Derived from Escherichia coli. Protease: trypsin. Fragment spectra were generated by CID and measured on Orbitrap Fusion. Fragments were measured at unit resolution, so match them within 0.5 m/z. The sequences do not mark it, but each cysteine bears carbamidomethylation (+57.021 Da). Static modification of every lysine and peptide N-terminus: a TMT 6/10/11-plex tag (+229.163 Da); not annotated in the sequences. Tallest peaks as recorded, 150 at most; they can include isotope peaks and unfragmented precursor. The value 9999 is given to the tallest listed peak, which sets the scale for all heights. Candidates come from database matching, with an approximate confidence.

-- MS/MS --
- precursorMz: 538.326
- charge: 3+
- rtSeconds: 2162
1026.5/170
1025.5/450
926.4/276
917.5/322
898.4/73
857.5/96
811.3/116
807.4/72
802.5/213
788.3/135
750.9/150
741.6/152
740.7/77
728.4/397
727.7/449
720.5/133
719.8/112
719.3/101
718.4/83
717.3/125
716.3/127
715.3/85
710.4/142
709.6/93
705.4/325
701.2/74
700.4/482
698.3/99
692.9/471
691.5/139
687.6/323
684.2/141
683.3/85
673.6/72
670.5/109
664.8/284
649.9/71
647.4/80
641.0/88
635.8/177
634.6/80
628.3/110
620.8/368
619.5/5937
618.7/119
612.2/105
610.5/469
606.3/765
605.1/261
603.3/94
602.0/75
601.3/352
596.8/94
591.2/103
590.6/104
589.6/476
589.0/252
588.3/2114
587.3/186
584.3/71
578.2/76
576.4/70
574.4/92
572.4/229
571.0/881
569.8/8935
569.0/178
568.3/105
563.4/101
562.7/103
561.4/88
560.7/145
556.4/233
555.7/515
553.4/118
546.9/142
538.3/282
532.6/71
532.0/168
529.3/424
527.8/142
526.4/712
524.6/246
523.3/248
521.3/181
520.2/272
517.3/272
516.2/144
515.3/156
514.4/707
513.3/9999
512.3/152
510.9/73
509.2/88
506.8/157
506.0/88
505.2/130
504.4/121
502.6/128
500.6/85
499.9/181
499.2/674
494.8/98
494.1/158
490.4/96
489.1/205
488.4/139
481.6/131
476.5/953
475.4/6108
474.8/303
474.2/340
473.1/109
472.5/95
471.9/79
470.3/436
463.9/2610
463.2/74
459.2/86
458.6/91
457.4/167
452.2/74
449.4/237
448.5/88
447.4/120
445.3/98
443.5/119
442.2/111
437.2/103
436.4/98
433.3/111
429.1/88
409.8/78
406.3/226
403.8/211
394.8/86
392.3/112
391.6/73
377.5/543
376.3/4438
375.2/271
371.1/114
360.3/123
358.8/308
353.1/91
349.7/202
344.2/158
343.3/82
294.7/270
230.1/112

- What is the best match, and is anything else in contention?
  1. HAEMLDVIVK (confidence 0.99)

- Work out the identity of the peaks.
  376.3 = y1; 377.5 = y1 M+1; 406.3 = b5++; 463.9 = b6++; 475.4 = y2; 476.5 = y2 M+1; 513.3 = b7++; 569.8 = b8++; 588.3 = y3 or y8++; 619.5 = b9++; 687.6 = y4; 802.5 = y5; 926.4 = b6; 1025.5 = b7; 1026.5 = b7 M+1

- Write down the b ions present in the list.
  b5, b6, b7, b8 and b9.

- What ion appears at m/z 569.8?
  You are looking at b8++ at m/z 569.8, which corresponds to the first 8 residues (HAEMLDVI), charge 2+.

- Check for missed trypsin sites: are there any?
  Count: 0.

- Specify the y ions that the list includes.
  y1, y2, y4 and y5.